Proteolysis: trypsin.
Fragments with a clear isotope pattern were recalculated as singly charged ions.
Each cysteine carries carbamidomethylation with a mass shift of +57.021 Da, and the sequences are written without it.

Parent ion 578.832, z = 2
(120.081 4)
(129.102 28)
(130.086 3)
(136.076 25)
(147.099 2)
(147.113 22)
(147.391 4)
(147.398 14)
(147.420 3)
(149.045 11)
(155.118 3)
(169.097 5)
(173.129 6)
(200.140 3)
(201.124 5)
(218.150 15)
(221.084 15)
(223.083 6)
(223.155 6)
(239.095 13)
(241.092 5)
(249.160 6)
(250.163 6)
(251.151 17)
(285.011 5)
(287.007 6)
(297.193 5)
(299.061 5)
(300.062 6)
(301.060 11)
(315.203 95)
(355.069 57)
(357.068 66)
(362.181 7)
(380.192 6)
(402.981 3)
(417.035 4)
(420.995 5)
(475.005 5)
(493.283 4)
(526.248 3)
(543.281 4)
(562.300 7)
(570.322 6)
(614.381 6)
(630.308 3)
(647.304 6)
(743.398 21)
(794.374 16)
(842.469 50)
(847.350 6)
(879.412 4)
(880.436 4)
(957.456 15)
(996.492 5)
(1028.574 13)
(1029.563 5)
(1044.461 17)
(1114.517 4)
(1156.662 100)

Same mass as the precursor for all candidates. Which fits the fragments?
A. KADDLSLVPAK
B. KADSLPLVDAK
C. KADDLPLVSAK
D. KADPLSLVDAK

The answer is A.

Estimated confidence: 99%
Peak labels: p = 1156.662, y(3) = 315.203, b(8) = 842.469, y(1)-H2O = 129.102, y(1) = 147.113, b(7) = 743.398, y(2) = 218.150, y(10) = 1028.574, p-NH3^2 = 570.322, y(6) = 614.381, y(2)-NH3 = 201.124, y(3)-H2O = 297.193, b(5) = 543.281, y(1)-NH3 = 130.086, b(6) = 630.308, b(2) = 200.140, b(5)-NH3 = 526.248